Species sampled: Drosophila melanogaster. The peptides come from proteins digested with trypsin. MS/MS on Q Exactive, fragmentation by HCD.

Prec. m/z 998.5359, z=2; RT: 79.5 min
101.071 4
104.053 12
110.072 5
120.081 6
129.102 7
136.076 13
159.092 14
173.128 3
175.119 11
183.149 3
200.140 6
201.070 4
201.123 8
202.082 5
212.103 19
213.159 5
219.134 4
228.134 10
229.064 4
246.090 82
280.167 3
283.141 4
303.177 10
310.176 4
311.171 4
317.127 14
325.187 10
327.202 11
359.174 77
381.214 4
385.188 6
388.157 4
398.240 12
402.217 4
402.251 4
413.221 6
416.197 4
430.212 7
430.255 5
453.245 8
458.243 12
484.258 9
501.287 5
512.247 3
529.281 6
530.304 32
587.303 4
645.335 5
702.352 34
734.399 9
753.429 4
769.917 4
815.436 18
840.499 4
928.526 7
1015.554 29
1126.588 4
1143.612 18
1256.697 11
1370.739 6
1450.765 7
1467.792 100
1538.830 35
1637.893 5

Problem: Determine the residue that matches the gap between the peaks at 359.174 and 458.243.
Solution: Subtraction gives 99.069, which matches the residue mass of valine (V) (99.068).

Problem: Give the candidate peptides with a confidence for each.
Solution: MNLVAPNLQSLIGDQVGAR
Conf.: very high

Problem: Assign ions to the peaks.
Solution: 175.119 [y1] | 303.177 [y3] | 530.304 [y5] | 645.335 [y6] | 702.352 [y7] | 815.436 [y8] | 928.526 [y9] | 1015.554 [y10] | 1143.612 [y11] | 1256.697 [y12] | 1370.739 [y13] | 1467.792 [y14] | 734.399 [y14++] | 1538.830 [y15] | 769.917 [y15++] | 1637.893 [y16] | 246.090 [b2] | 359.174 [b3] | 458.243 [b4] | 529.281 [b5] | 1126.588 [y11-NH3] | 1450.765 [y14-NH3] | 229.064 [b2-NH3] | 501.287 [a5] | 173.128 [int. SL-CO] | 200.140 [int. NL-CO] | 201.123 [int. SL] | 212.103 [int. PN] | 213.159 [int. LV] | 228.134 [int. NL] | 283.141 [int. APN] | 325.187 [int. PNL] | 327.202 [int. NLV] | 398.240 [int. NLVA] | 453.245 [int. PNLQ] | 101.071 [Q immonium] | 104.053 [M immonium]

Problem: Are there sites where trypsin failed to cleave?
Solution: None were missed.

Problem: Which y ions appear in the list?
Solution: y1, y3, y5, y6, y7, y8, y9, y10, y11, y12, y13, y14, y15 and y16.

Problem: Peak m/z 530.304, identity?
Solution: Assignment for m/z 530.304: y5, i.e. the last 5 residues (QVGAR), charge 1+.